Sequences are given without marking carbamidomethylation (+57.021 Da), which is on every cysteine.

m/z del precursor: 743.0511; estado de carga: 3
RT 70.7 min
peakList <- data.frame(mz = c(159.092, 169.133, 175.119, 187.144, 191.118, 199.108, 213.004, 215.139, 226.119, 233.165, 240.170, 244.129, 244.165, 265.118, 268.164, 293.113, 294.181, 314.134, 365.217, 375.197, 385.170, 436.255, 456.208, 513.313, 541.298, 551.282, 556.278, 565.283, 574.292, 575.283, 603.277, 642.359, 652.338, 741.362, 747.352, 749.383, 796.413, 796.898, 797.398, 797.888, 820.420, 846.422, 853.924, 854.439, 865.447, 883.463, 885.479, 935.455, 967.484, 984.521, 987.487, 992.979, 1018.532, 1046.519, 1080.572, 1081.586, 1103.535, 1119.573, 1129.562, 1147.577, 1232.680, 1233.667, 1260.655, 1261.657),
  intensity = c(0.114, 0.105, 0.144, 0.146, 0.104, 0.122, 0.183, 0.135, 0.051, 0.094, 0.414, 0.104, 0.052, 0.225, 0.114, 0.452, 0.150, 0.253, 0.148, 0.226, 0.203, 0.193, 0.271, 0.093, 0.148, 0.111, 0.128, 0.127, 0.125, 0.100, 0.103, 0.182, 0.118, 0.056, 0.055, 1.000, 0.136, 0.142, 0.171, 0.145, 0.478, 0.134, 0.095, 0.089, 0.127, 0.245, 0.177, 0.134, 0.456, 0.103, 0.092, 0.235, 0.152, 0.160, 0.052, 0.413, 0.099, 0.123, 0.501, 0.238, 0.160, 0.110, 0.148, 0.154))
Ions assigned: y(7) at 749.38, b(11)-H2O at 1129.56, y(8) at 820.42, y(9) at 967.48, PTDAA internal at 456.21, PTD internal at 314.13, b(9) at 883.46, b(11) at 1147.58, y(7)^2 at 375.20, YT internal at 265.12, APTD internal at 385.17, y(4) at 436.26, b(6) at 642.36, b(10) at 1046.52, b(12) M+1 at 1261.66, a(10) at 1018.53, y(2) at 294.18, b(12) at 1260.66, y(3) at 365.22, TL-CO internal at 187.14, TL internal at 215.14, b(9)-H2O at 865.45, b(11)-H2O^2 at 565.28, b(11)^2 at 574.29, a(11) at 1119.57, PT internal at 199.11, y(6) at 652.34, y(5) at 551.28, b(3) at 244.13, PTDAAF internal at 603.28, b(5) at 513.31, y(10) at 1080.57, b(3)-H2O at 226.12
Leading candidate: AATLREPGSYTLFAPTDAAFK
Estimated probability: 99%
PTMs: none; Precursor mass error: -0.3 ppm; Matched intensity: 60%; Cleavages seen: 14 of 20; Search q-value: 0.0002; Precursor neutral mass: 2226.131 Da

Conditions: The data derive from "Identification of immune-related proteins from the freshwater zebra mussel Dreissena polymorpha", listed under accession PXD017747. The specimen is from Dreissena polymorpha. The peptides come from proteins digested with trypsin. Data were collected on Q Exactive HF.